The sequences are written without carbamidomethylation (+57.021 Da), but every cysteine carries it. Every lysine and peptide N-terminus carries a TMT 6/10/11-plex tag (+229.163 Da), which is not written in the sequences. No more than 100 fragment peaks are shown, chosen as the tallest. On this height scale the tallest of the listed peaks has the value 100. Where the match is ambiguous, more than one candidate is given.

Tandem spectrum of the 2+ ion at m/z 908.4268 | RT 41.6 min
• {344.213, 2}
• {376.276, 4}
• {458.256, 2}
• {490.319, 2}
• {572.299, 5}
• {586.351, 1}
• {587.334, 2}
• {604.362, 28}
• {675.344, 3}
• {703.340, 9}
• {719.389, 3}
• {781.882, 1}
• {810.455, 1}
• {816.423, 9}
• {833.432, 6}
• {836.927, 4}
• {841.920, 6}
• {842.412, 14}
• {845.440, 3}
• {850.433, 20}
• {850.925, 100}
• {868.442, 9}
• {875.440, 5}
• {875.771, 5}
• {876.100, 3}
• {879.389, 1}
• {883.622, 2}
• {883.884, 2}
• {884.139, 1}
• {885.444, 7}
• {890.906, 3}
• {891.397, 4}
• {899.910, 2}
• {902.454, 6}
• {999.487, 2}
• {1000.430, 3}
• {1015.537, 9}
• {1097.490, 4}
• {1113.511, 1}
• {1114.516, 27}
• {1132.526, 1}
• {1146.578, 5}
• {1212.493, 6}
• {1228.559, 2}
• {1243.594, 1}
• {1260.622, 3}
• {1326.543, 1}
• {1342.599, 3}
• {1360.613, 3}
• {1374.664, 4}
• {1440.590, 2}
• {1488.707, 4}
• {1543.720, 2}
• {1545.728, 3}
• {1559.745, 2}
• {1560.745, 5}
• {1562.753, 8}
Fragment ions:
y1 +K	376.276
y2 +N	490.319
y3 +N	604.362
y4 +D	719.389
y5 +N	833.432
y6 +S[Phospho]	1000.430
y7 +I	1113.511
b1 +N	344.213
b2 +N	458.256
b3 +N	572.299
b4 +M	703.340
b5 +I	816.423
b8 +S[Phospho]ND	1212.493
b9 +N	1326.543
b10 +N	1440.590
y3-H2O	586.351
y3-NH3	587.334
y6-H3PO4	902.454
y7-H3PO4	1015.537
y8-H3PO4	1146.578
y9-H3PO4	1260.622
y10-H3PO4	1374.664
b6-H3PO4	885.444
b7-H3PO4	999.487
b8-H3PO4	1114.516
b9-H3PO4	1228.559
b10-H3PO4	1342.599
a4	675.344
p-NH3++	899.910
Proposed sequence: NNNMIS[Phospho]NDNNK
Estimated probability: 99%
PTMs: phosphorylation on S6 | Elemental formula: C64[13C]8H121N20[15N]2O28PS | Explained intensity: 42% | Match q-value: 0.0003 | Protein: Uncharacterized protein (PF3D7_0726400, C0H4P4)

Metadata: The sample comes from Plasmodium falciparum 3D7. The sample: strain: 3D7 DiCre PP7-HA:loxP; material: schizonts (saponin-lysed parasite pellet); medium: RPMI 1640 with Albumax II in human erythrocytes; extract: SMOAC phosphopeptide enrichment, basic reversed-phase fractionation; tmt channels: vehicle (DMSO) vs rapamycin-induced PP7 disruption, 5 each; fraction: fraction 4. Digestion was done with trypsin. Which instrument and fragmentation? Orbitrap Eclipse and CID.